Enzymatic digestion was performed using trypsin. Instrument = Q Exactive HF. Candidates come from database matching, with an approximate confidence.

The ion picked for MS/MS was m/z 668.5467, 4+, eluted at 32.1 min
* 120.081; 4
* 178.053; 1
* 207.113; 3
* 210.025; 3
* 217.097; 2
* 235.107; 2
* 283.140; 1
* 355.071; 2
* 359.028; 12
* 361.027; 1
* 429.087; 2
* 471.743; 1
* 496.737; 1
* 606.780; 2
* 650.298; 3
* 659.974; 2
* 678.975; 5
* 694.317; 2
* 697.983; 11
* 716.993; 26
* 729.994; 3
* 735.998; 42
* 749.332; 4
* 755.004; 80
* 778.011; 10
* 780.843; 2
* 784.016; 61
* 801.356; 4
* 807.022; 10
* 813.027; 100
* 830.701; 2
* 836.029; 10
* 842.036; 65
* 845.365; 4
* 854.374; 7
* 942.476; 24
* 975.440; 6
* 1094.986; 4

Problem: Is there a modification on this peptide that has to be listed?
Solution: Yes; carbamidomethylation on C27.

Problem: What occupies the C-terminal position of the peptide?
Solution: Arginine, i.e. R.

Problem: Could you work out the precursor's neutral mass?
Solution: Taking the proton mass 1.00728 off the m/z and then multiplying by 4 gives 2670.158 Da.

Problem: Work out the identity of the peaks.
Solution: 120.081 is immonium F; 207.113 is a2; 217.097 is b2-18; 235.107 is b2; 496.737 is y10(2+); 606.780 is y12(2+); 650.298 is y13(2+); 659.974 is y20(3+); 678.975 is y21(3+); 697.983 is y22(3+); 716.993 is y23(3+); 735.998 is y24(3+); 755.004 is y25(3+); 780.843 is y16(2+); 784.016 is y26(3+); 813.027 is y27(3+); 842.036 is y28(3+); 845.365 is y17-18(2+); 854.374 is y17(2+); 975.440 is y10-17; 1094.986 is y24-17(2+)

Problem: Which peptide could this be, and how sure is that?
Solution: FSSSGGGGGGGRFSSSSGYGGGSSRVC[+57.0215]GR, 0.99

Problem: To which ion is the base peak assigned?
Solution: Peak m/z 813.027 -> y27(3+): the last 27 residues (SSGGGGGGGRFSSSSGYGGGSSRVCGR), charge 3+.

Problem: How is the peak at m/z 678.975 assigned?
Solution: The peak at m/z 678.975 is assigned to y21(3+), which represents the last 21 residues (GGGRFSSSSGYGGGSSRVCGR), charge 3+.

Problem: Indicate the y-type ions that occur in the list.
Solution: y10, y12, y13, y16, y17, y20, y21, y22, y23, y24, y25, y26, y27 and y28.